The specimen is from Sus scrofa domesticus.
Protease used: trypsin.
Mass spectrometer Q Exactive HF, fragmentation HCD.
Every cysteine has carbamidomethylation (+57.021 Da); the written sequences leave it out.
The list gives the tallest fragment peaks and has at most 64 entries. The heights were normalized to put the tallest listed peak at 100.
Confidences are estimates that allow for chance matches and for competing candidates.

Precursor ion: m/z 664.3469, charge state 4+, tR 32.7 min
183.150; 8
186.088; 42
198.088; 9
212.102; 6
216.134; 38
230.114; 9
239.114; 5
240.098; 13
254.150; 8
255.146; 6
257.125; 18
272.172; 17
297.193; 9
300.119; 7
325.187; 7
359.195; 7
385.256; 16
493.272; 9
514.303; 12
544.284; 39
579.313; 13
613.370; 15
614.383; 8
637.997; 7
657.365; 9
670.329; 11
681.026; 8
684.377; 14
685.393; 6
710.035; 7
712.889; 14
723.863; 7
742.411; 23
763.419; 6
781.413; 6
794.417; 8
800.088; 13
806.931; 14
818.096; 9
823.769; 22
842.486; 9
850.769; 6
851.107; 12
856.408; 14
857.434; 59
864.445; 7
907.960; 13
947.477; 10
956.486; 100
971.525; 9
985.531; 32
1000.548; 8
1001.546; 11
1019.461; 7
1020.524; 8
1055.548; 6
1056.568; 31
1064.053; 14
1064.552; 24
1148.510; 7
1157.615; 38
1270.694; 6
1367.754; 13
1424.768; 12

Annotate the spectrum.
272.172 (y2+ +PR); 385.256 (y3+ +L); 514.303 (y4+ +E); 613.370 (y5+ +V); 742.411 (y6+ +E); 857.434 (y7+ +D); 985.531 (y8+ +K); 493.272 (y8++); 1056.568 (y9+ +A); 1157.615 (y10+ +T); 579.313 (y10++); 1270.694 (y11+ +I); 1367.754 (y12+ +P); 684.377 (y12++); 1424.768 (y13+ +G); 712.889 (y13++); 763.419 (y14++ +T); 806.931 (y15++ +S); 864.445 (y16++ +D); 907.960 (y17++ +S); 956.486 (y18++ +P); 637.997 (y18+++); 1020.524 (y19++ +K); 1064.053 (y20++ +S); 800.088 (y23+++ +GTI); 823.769 (y24+++ +A); 186.088 (b2+ +NA); 257.125 (b3+ +A); 255.146 (y2-NH3+); 947.477 (y18-H2O++); 1055.548 (y20-NH3++); 239.114 (b3-H2O+); 240.098 (b3-NH3+); 212.102 (internal-AGT-H2O); 216.134 (internal-SK); 230.114 (internal-AGT); 300.119 (internal-PSD); 359.195 (internal-GTIS); 1064.552 (y20++ iso1)

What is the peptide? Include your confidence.
NAAGTISKPSDSTGPITAKDEVELPR (prob. 99%)

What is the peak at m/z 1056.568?
The peak at m/z 1056.568 is assigned to y9+, which represents the last 9 residues (AKDEVELPR), charge 1+.